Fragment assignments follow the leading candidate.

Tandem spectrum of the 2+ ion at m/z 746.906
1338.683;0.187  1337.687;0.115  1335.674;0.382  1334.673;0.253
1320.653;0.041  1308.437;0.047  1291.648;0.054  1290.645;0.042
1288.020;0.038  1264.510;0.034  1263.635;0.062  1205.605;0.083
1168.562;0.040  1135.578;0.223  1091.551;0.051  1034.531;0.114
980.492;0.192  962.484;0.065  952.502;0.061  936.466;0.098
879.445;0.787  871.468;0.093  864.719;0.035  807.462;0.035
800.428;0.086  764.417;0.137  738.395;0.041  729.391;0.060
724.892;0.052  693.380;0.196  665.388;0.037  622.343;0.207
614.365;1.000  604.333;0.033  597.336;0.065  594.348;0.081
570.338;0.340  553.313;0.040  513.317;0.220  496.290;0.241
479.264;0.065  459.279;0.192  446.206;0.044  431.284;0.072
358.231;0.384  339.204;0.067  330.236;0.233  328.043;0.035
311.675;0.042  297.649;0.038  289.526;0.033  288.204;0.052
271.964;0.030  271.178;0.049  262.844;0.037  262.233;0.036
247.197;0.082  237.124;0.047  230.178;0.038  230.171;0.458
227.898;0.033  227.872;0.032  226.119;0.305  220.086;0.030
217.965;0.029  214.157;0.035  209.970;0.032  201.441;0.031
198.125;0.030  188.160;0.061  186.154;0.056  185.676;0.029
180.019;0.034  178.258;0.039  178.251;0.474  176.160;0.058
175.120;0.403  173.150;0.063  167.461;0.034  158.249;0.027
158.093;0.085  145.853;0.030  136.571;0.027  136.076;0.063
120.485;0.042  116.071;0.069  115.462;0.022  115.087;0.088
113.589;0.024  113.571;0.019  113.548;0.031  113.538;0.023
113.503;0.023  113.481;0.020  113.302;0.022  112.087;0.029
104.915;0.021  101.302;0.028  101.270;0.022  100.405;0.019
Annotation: R-NH3 immonium (112.087) | Y immonium (136.076) | y1-NH3 (158.093) | y1 (175.120) | int(PQ-CO) (198.125) | int(PQ) (226.119) | cleaved tag (230.171) | y2-NH3 (271.178) | y2 (288.204) | a1 (330.236) | int(PQL) (339.204) | b1 (358.231) | a2 (431.284) | b2 (459.279) | y4-NH3 (496.290) | y4 (513.317) | a3 (594.348) | y5-NH3 (597.336) | b3-H2O (604.333) | y5 (614.365) | b3 (622.343) | a4 (665.388) | b4 (693.380) | y6 (729.391) | p-NH3^2 (738.395) | b5 (764.417) | y7 (800.428) | y8 (871.468) | b6 (879.445) | a7 (952.502) | b7-H2O (962.484) | b7 (980.492) | y9 (1034.531) | y10 (1135.578) | b9 (1205.605)
Top candidate: [+229.1629]-QTYAADTPQLR
Probability correct: 99%
Modifications: a TMT 6/10/11-plex tag on the N-terminus | Molecular formula: C62[13C]4H106N17[15N]O21 | Backbone bonds with an ion: 9 of 10 | From protein: Uncharacterized protein (Dhaf_0277, B8G0S6) | Protein positions: 111-121 | Order not fixed by the main ion series: P8-Q9

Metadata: The sample was taken from Desulfitobacterium hafniense DCB-2. Sample details: strain: DCB-2; material: cells; extract: OFF-Gel peptide fraction; fraction: 06. Digestion: trypsin. The measurements used Orbitrap Fusion Lumos as the mass spectrometer and HCD for fragmentation.